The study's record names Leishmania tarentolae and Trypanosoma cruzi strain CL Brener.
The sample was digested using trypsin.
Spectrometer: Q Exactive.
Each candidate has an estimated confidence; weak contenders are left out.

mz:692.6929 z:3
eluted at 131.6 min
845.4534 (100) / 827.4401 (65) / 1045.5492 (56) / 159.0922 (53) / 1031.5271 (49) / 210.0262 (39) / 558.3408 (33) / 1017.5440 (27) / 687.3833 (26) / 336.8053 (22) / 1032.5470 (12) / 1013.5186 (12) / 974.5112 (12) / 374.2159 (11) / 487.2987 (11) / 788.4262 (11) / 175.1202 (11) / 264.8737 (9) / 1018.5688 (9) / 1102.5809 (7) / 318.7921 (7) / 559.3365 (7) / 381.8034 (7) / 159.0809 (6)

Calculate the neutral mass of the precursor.
2075.057 Da, where the mass equals 3 times (m/z − 1.00728).

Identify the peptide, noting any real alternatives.
GLRLDTGNFAWGTEAIAQR, 0.99

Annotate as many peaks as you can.
159.0922 [immonium W]; 175.1202 [y1]; 374.2159 [y3]; 487.2987 [y4]; 558.3408 [y5]; 687.3833 [y6]; 788.4262 [y7]; 827.4401 [b8]; 845.4534 [y8]; 974.5112 [b9]; 1013.5186 [y9-H2O]; 1031.5271 [y9]; 1045.5492 [b10]; 1102.5809 [y10]

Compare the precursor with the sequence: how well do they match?
The mass error is +1.0 ppm, as the calculated m/z is 692.6922.

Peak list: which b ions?
b8, b9 and b10.